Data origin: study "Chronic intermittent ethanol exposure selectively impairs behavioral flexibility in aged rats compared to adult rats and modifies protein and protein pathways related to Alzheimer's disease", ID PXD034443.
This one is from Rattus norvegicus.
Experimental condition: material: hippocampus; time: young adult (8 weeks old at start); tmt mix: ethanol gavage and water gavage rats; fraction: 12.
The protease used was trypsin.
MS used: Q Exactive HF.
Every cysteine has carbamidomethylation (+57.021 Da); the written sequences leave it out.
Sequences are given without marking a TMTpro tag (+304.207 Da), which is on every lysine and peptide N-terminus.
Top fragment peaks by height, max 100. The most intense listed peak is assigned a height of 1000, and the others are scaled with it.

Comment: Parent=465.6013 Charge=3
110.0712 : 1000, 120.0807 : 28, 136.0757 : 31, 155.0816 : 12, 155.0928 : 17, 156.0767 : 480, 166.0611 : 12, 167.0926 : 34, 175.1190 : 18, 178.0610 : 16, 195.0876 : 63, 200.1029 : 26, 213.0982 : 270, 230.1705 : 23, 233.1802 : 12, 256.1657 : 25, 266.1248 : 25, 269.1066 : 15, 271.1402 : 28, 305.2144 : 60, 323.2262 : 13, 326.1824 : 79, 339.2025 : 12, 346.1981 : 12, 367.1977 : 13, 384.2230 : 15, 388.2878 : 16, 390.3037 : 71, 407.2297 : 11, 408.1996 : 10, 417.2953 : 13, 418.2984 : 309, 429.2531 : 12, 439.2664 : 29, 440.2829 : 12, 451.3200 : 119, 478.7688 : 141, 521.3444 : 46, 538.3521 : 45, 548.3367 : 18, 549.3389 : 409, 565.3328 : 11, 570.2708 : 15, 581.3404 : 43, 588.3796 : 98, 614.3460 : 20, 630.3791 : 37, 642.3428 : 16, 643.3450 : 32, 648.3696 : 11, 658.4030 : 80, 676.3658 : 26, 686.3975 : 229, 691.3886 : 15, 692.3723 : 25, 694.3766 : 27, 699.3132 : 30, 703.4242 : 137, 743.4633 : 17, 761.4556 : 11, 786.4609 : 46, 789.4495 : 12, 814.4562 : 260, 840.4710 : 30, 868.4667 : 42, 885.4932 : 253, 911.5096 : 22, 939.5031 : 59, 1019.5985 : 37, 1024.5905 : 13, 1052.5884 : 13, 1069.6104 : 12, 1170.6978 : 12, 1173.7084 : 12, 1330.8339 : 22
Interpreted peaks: 156.0767 (y1 +H), 213.0982 (y2 +G), 326.1824 (y3 +L), 439.2664 (y4 +L), 581.3404 (y6 +AA), 418.2984 (b1 +L), 549.3389 (b2 +M), 686.3975 (b3 +H), 814.4562 (b4 +Q), 885.4932 (b5 +A), 478.7688 (b6^2 +A), 1069.6104 (b7 +L), 195.0876 (y2-H2O), 692.3723 (y7-NH3), 868.4667 (b5-NH3), 939.5031 (b6-NH3), 1052.5884 (b7-NH3), 390.3037 (a1), 521.3444 (a2), 658.4030 (a3), 786.4609 (a4), 200.1029 (QA internal), 256.1657 (AAL internal), 266.1248 (HQ internal), 269.1066 (MH internal), 271.1402 (QAA internal), 384.2230 (QAAL internal), 408.1996 (HQAA internal), 110.0712 (immonium H), 305.2144 (cleaved tag)
Ranked matches:
#1 LMHQAALLGH: secure
Chemical formula: C56[13C]7H104N16[15N]2O15S; Share of listed intensity explained: 78%; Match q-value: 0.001; Protein match: thioredoxin-disulfide reductase (NADPH) (Txnrd3, A0A0G2K0G3); Residues: 69-78; Observed mass: 1393.782 Da; Peptide ends: one end was not made by the enzyme